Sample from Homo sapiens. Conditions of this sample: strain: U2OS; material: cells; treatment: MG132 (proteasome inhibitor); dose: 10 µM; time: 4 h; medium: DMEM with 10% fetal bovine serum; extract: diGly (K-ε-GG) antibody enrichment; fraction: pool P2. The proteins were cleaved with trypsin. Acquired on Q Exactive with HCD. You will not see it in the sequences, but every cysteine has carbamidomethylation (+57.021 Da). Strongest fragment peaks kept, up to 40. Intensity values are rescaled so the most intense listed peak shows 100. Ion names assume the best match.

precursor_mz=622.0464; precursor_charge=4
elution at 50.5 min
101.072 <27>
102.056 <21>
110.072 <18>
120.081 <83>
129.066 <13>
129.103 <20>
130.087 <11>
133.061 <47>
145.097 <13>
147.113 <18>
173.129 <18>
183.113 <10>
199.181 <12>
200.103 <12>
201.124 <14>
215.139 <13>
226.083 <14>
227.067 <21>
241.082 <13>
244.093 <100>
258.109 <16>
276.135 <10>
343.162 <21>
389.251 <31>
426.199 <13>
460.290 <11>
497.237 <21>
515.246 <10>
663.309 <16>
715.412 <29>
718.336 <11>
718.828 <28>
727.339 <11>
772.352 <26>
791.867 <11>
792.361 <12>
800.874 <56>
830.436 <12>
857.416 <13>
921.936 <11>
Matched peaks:
* 147.11 = y1 +K
* 389.25 = y2 +K(+114.04)
* 460.29 = y3 +A
* 715.41 = y6 +GPT
* 830.44 = y7 +D
* 663.31 = y11^2
* 727.34 = y12^2 +Q
* 800.87 = y13^2 +F
* 857.42 = y14^2 +I
* 921.94 = y15^2 +E
* 244.09 = b2 +DQ
* 343.16 = b3 +V
* 515.25 = b5 +TA
* 772.35 = b7 +QE
* 129.10 = y1-H2O
* 130.09 = y1-NH3
* 718.34 = y12-H2O^2
* 718.83 = y12-NH3^2
* 791.87 = y13-H2O^2
* 792.36 = y13-NH3^2
* 226.08 = b2-H2O
* 227.07 = b2-NH3
* 426.20 = b4-H2O
* 497.24 = b5-H2O
* 173.13 = internal VT-CO
* 183.11 = internal VT-H2O
* 200.10 = internal AQ
* 201.12 = internal VT
* 258.11 = internal QE
* 276.14 = internal FQ
* 101.07 = Q immonium
* 102.06 = E immonium
* 110.07 = H immonium
* 120.08 = F immonium
Peptide candidates:
1) DQVTAQEIFQDNHEDGPTAK(+114.04)K (confidence 0.99)
Formula: C104H161N31O40
Mass error: +1.9 ppm
Matched intensity: 87%
Bond coverage: 13 of 20
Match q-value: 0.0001
From protein: X-ray repair cross-complementing protein 5 (XRCC5, P13010)
Residues: 546-566
Protein's organism: Homo sapiens
Neutral mass: 2484.156 Da